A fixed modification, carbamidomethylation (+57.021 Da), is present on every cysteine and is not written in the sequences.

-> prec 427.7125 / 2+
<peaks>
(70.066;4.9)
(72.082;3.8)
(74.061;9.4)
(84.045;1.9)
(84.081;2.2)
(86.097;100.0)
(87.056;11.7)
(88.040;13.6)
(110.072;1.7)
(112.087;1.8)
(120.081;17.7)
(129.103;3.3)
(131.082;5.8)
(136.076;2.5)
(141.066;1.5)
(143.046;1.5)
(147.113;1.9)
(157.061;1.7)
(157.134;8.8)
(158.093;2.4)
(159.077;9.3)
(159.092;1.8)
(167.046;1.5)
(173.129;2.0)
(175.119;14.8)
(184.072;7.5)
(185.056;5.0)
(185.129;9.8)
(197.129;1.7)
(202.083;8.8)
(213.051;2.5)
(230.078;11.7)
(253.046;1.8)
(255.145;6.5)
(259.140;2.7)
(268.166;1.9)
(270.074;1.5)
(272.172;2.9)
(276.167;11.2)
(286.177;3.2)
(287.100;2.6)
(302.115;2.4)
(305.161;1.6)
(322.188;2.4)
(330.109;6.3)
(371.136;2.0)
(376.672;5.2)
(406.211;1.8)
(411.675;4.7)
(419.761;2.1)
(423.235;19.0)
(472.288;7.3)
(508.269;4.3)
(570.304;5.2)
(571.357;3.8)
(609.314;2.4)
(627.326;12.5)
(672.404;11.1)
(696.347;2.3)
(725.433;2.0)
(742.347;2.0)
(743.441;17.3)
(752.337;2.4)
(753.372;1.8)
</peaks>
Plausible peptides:
* TGSTWFR - confident, 99%
Formula: C39H55N11O11; Precursor mass error: +2.6 ppm; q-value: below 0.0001; Residues the ladder does not order: none
Fragment assignments: 74.061 a1, 112.087 R-NH3 immonium, 120.081 F immonium, 131.082 a2, 141.066 b2-H2O, 158.093 y1-NH3, 159.077 b2, 159.092 W immonium, 175.119 y1, 305.161 y4(2+), 322.188 y2, 508.269 y3, 609.314 y4, 696.347 y5, 753.372 y6
Probable co-eluting peptide: NDGFFTR/2 at m/z 428.70, with 230.078 b2, 276.167 y2, 287.100 b3, 423.235 y3, 570.304 y4, 627.326 y5

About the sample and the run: Sample origin: Ectocarpus siliculosus. Experimental condition: strain: Ec32; material: histones from isolated nuclei; extract: acid-extracted histones, SDS-PAGE gel band, protease digest. Digestion enzyme: trypsin. Instrument: Q Exactive HF-X, HCD.